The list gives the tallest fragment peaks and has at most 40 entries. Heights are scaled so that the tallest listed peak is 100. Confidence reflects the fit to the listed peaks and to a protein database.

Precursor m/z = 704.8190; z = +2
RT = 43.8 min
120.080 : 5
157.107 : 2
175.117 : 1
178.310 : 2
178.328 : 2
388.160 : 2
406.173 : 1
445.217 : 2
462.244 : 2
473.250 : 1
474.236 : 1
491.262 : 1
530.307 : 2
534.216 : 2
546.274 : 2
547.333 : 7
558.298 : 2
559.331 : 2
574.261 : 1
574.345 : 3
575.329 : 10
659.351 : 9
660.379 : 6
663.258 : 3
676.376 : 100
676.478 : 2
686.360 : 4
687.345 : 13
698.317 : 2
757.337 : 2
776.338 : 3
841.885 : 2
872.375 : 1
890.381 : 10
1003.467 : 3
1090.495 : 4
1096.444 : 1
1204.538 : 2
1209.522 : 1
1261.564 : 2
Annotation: 890.381 -> y7, 120.080 -> immonium F, 1090.495 -> y9, 1003.467 -> y8, 663.258 -> y5, 776.338 -> y6, 1261.564 -> y11, 534.216 -> y4, 1204.538 -> y10, 388.160 -> b4-H2O, 406.173 -> b4, 872.375 -> y7-H2O
Match: FGNSINLEREDD
Match probability: 0.99
Chemical formula: C58H89N17O24
Matched intensity: 17%
Bond coverage: 8 of 11
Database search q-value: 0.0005
Protein: Prefoldin subunit 4 (FGENESH: predicted gene_2.28, A0A0K3C817)
Taxon: Rhodotorula toruloides
Observed mass: 1407.623 Da

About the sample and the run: The study covers Yarrowia lipolytica and Rhodotorula toruloides. Recorded for this sample: strain: IFO0880; material: cells; method: label-free data-dependent acquisition, Orbitrap Fusion Lumos. Cleaved with trypsin. Fragmentation was done with HCD.